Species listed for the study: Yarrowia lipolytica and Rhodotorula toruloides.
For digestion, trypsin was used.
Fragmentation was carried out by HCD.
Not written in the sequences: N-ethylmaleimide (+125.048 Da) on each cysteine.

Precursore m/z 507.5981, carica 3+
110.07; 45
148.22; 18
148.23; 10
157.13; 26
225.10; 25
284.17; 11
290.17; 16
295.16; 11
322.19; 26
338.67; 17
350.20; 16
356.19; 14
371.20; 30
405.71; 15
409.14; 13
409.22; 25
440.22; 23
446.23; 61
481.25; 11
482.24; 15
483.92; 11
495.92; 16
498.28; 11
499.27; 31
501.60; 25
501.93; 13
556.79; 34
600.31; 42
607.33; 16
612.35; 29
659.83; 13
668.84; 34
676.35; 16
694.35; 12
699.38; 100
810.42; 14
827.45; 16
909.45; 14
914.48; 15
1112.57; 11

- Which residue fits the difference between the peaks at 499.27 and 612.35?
  Delta = 113.08; match: leucine or isoleucine (L/I) (residue mass 113.08).

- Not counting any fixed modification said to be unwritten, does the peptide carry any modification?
  No.

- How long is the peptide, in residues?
  14 residues long.

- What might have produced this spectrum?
  ALHSPTSQSLQSHK
Confidence: 99%
Other candidates: nothing close

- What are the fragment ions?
  699.38 is y6; 446.23 is b9-H2O^2; 110.07 is immonium H; 600.31 is y11^2; 668.84 is y12^2; 556.79 is y10^2; 499.27 is y4; 371.20 is y3; 612.35 is y5; 157.13 is a2; 322.19 is b3; 409.22 is b4; 501.60 is prec-H2O^3; 225.10 is int HS; 338.67 is b7-H2O^2; 350.20 is y6^2; 676.35 is b7-H2O; 607.33 is b6; 827.45 is y7; 482.24 is y4-NH3; 405.71 is y7-NH3^2; 914.48 is y8; 810.42 is y7-NH3; 909.45 is b9; 659.83 is y12-H2O^2; 501.93 is prec-NH3^3; 694.35 is b7; 295.16 is b6-H2O^2; 483.92 is y13^3; 481.25 is y4-H2O; 284.17 is y2; 1112.57 is y10